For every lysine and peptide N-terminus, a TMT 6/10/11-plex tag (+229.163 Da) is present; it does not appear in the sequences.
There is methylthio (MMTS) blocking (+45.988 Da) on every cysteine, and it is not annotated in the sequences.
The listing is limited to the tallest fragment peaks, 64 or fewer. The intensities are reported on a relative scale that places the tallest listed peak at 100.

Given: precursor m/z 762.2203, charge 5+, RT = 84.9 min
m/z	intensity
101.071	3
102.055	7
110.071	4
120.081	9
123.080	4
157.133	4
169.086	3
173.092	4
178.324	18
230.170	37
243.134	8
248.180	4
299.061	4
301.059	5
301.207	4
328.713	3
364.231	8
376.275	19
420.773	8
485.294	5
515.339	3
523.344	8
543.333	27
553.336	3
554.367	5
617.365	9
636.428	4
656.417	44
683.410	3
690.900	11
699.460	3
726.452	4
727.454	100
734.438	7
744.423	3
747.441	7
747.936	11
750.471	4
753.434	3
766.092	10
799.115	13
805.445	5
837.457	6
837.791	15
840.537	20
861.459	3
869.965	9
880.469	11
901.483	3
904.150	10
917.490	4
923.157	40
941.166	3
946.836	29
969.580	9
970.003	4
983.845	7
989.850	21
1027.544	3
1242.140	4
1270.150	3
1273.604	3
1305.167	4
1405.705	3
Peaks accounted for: 376.275 (y1), 523.344 (y2), 636.428 (y3), 750.471 (y4), 554.367 (y5^2), 683.410 (y7^2), 747.936 (y8^2), 805.445 (y9^2), 869.965 (y10^2), 970.003 (y12^2), 766.092 (y13^3), 799.115 (y14^3), 837.457 (y15^3), 880.469 (y16^3), 904.150 (y17^3), 923.157 (y18^3), 946.836 (y19^3), 989.850 (y20^3), 1027.544 (y21^3), 301.207 (b1), 543.333 (b3), 656.417 (b4), 727.454 (b5), 840.537 (b6), 969.580 (b7), 861.459 (y10-NH3^2), 515.339 (a3), 699.460 (a5), 243.134 (internal LE), 102.055 (imm(E)), 120.081 (imm(F)), 230.170 (cleaved tag), 837.791 (y15^3 iso1)
Match: ALELAIEAGAEDVKEAEDEEEKNLFK [0.99]
Chemical formula: C157[13C]16H280N34[15N]4O56 | Theoretical neutral mass: 3806.0649 Da | Mass error: +0.1 ppm | Share of listed intensity explained: 76% | Protein: Translational activator of cytochrome c oxidase 1 (Taco1, Q8K0Z7) | Position in protein: 203-228 | Organism: Mus musculus | Neutral mass: 3806.065 Da

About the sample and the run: Organism(s): Mus musculus. Recorded for this sample: strain: C57BL/6J; material: quadriceps muscle; extract: TiO2 phosphopeptide enrichment (acetyl-lysine flow-through); sex: female; mixed groups: young, aged, aged + Corylin, pooled reference. enzyme=trypsin. Spectrometer: Orbitrap Fusion Lumos.